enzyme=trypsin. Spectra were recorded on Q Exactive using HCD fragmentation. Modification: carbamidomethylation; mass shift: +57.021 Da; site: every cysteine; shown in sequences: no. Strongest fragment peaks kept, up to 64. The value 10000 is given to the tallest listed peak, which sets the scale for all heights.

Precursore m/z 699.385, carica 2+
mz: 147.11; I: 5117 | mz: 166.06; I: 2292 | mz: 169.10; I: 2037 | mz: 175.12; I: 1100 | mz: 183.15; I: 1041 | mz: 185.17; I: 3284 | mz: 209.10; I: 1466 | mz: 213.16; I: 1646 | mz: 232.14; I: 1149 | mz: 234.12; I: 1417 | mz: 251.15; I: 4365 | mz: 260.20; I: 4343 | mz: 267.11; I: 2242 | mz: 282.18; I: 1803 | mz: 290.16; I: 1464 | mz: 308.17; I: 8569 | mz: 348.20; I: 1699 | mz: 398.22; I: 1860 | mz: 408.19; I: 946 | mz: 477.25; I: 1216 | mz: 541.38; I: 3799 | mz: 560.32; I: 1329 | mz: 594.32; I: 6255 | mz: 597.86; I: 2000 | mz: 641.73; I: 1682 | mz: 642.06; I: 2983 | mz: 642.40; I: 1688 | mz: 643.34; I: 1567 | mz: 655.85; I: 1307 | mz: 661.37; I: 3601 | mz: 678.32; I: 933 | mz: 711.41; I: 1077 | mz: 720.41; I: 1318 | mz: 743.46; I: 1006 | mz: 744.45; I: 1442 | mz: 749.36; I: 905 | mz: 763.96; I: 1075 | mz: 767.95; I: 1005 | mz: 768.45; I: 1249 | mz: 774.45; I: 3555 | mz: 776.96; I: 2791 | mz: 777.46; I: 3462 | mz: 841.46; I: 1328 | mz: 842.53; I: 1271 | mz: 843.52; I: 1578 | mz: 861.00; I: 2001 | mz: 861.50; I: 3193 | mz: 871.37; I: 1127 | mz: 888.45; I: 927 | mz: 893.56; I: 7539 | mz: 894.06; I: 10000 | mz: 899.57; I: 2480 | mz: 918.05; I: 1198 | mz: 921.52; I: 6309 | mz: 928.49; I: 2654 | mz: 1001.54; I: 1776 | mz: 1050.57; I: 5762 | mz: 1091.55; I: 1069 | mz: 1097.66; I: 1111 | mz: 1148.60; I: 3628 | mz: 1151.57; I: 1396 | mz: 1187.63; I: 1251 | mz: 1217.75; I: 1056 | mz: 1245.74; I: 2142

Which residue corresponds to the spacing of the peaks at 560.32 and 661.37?
A difference of 101.05 is observed; it matches threonine (T), residue mass 101.05.

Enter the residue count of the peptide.
The peptide has 12 residues.

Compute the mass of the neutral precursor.
From (m/z − 1.00728) × 2 we get 1396.755 Da.

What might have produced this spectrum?
PLHEFITAVQSR
Est. probability: 99%

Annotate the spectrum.
mz,ion
175.12,y1
560.32,y5
661.37,y6
774.45,y7
921.52,y8
1050.57,y9
1187.63,y10
594.32,y10++
348.20,b3
477.25,b4
183.15,a2

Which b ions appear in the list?
b3 and b4.

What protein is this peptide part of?
Condensin-2 complex subunit G2 (NCAPG2, Q86XI2), residues 986 to 997.